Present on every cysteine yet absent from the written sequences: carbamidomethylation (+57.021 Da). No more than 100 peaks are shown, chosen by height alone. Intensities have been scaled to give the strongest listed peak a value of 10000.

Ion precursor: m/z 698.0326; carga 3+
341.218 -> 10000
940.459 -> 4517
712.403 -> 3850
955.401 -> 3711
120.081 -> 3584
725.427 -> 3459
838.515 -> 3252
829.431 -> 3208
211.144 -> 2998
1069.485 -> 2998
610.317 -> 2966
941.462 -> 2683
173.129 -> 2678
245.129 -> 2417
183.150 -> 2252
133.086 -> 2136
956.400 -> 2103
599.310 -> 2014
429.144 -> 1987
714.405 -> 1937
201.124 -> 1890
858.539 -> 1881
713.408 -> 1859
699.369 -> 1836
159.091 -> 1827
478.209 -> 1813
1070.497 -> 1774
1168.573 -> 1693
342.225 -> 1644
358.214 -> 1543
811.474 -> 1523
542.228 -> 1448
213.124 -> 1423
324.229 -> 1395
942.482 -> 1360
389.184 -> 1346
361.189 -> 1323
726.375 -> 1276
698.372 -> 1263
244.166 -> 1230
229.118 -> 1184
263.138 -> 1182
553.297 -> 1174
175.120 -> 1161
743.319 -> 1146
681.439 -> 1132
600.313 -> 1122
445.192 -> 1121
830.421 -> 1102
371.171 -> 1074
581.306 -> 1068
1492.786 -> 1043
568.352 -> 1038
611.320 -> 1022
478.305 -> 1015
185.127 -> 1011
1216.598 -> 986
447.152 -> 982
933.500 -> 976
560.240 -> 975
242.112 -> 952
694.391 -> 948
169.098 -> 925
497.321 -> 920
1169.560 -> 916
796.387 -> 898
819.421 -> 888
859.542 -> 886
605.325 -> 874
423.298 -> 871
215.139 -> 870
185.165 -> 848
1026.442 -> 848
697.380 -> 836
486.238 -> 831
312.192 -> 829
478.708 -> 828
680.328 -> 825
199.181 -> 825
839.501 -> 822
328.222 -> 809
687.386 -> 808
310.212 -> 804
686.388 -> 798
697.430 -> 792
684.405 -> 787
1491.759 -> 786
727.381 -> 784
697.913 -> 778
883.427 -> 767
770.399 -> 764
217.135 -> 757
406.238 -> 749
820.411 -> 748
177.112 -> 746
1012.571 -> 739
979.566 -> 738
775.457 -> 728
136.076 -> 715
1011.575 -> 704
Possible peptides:
  [Acetyl]-AVPGSFPLLVEGSWGPDPPK, 99%
PTMs: acetylation on the N-terminus; Error: +4.0 ppm; Protein: Protein mono-ADP-ribosyltransferase PARP14 (PARP14, Q460N5); Residues: 2-21; Observed mass: 2091.076 Da
Explained peaks:
m/z 120.081: imm. F
m/z 159.091: imm. W
m/z 185.127: a2
m/z 213.124: b2
m/z 242.112: int. PGS
m/z 244.166: y2
m/z 324.229: int. PLL
m/z 341.218: y3
m/z 342.225: y3 isotope
m/z 358.214: int. FPL
m/z 389.184: int. PGSF
m/z 423.298: int. PLLV
m/z 553.297: y5
m/z 610.317: y6
m/z 611.320: y6 isotope
m/z 680.328: b7-H2O
m/z 796.387: y7
m/z 883.427: y8
m/z 940.459: y9
m/z 941.462: y9 isotope
m/z 1069.485: y10
m/z 1070.497: y10 isotope
m/z 1168.573: y11
m/z 1491.759: y14

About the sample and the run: organism=Homo sapiens. Conditions of this sample: material: prostate tissue, FFPE radical prostatectomy; extract: whole cell protein extract, FASP digest; method: super-SILAC spike-in, SAX fractionation, Q Exactive. Protein cleavage by trypsin. MS2 fragmentation method: HCD.